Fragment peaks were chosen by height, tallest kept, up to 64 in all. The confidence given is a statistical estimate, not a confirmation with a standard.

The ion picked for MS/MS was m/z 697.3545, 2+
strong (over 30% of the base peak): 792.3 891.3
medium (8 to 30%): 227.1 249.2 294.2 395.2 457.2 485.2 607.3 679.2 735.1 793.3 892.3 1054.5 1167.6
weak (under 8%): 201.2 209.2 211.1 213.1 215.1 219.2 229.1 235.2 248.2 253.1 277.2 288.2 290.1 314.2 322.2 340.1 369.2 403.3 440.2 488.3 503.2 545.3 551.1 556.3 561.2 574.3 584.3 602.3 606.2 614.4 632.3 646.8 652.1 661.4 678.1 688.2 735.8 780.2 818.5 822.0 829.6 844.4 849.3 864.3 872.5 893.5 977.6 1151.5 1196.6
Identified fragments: nothing assigned
Top hit: unidentified
Neutral mass: 1392.694 Da

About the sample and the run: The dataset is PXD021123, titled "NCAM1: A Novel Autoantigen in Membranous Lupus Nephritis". Sample organism: Homo sapiens. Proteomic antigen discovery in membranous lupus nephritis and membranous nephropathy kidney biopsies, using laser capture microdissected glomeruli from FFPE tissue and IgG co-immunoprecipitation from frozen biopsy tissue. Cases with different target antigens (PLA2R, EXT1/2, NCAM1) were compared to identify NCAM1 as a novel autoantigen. Peptides were produced with trypsin as the protease. The peptide ions were fragmented by HCD; the mass spectrometer was Orbitrap Fusion Lumos. Low-resolution MS/MS; allow 0.5 m/z on fragment masses.